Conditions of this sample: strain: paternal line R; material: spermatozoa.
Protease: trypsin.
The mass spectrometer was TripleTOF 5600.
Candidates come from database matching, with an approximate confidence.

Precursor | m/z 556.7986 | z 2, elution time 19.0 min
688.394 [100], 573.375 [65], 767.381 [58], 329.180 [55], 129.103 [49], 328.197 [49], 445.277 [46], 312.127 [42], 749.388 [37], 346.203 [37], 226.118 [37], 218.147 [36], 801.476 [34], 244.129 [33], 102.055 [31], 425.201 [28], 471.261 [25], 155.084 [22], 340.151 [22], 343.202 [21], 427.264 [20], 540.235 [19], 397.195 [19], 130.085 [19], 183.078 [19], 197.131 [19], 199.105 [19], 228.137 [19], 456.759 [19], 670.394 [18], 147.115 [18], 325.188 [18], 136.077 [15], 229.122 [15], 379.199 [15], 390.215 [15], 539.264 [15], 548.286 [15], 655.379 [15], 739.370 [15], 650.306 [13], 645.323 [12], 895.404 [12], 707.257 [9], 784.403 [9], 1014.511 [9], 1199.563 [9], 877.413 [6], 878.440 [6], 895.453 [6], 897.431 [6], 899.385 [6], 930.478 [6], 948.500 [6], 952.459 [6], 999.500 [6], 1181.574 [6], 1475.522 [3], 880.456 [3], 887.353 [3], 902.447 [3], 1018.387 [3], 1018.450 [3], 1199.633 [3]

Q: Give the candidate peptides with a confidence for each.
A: [-17.0265]-QAELDKVQAK
Posterior probability: 99%

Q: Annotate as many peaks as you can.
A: y1+ at 147.115, y2+ at 218.147, y3+ at 346.203, y4+ at 445.277, y5+ at 573.375, y6+ at 688.394, y7+ at 801.476, b2+ at 183.078, b4+ at 425.201, b5+ at 540.235, b7+ at 767.381, b8+ at 895.453, y1-H2O+ at 129.103, y1-NH3+ at 130.085, y3-H2O+ at 328.197, y3-NH3+ at 329.180, y4-H2O+ at 427.264, y6-H2O+ at 670.394, y8-H2O++ at 456.759, b6-H2O+ at 650.306, b7-H2O+ at 749.388, b8-NH3+ at 878.440, a2+ at 155.084, precursor-NH3++ at 548.286, int(DK) at 244.129, imm(E) at 102.055